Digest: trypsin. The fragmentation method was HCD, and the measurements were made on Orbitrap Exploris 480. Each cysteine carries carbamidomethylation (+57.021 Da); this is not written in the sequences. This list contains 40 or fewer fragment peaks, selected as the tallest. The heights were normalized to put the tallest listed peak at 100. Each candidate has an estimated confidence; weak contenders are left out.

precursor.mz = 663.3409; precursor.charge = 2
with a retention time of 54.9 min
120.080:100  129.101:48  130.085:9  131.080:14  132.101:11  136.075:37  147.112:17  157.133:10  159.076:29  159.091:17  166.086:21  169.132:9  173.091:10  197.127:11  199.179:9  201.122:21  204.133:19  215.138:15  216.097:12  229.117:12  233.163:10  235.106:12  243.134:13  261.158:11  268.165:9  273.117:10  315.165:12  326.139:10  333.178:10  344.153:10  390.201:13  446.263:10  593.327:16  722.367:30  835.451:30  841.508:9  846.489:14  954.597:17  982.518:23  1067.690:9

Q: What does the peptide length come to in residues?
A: 13 residues.

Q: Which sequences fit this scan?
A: TGGGAFLEFLEGK
Confidence: confident

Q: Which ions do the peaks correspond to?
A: 120.080 -> imm(F), 129.101 -> y1-H2O, 130.085 -> y1-NH3, 131.080 -> a2, 147.112 -> y1, 159.076 -> b2, 204.133 -> y2, 215.138 -> int(LE-CO), 216.097 -> b3, 233.163 -> int(FL-CO), 243.134 -> int(LE), 261.158 -> int(FL), 273.117 -> b4, 315.165 -> y3-H2O, 333.178 -> y3, 344.153 -> b5, 390.201 -> int(FLE), 446.263 -> y4, 593.327 -> y5, 722.367 -> y6, 835.451 -> y7, 982.518 -> y8

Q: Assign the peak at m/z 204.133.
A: m/z 204.133 is y2: the last 2 residues (GK), charge 1+.

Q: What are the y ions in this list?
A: y1, y2, y3, y4, y5, y6, y7 and y8.

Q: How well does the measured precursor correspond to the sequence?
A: The computed m/z is 663.3404; the error is therefore +0.7 ppm.

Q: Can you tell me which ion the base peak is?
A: The peak at m/z 120.080 is the ion imm(F), which here means the immonium ion of phenylalanine.